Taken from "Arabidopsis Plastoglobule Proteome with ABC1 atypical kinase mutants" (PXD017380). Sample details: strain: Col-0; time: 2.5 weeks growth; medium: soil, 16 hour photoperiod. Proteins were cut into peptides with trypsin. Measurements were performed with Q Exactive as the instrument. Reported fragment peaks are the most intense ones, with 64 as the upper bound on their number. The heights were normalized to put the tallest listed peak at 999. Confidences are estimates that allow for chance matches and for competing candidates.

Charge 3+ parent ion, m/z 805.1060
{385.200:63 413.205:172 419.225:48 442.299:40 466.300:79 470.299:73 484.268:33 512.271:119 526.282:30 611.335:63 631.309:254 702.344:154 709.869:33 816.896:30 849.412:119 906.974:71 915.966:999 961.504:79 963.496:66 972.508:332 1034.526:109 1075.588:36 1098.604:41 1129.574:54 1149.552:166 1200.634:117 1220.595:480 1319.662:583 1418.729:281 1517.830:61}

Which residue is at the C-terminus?
Lysine, K.

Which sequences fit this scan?
GVSLLLPTDVVVADK(+57.02)FAPDANSK [strong]

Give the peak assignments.
internal PTDV (413.205) | y4 (419.225) | b5 (470.299) | internal PTDVV (512.271) | y6 (631.309) | y7 (702.344) | y13^2+ (709.869) | y8 (849.412) | y17^2+ (915.966) | y18-H2O^2+ (963.496) | y18^2+ (972.508) | y9 (1034.526) | y10 (1149.552) | y11 (1220.595) | y12 (1319.662) | y13 (1418.729)

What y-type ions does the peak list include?
y4, y6, y7, y8, y9, y10, y11, y12, y13, y17 and y18.

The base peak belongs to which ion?
m/z 915.966 is due to y17^2+, that is, the last 17 residues (PTDVVVADKFAPDANSK), charge 2+.

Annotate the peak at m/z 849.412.
m/z 849.412 is y8: the last 8 residues (FAPDANSK), charge 1+.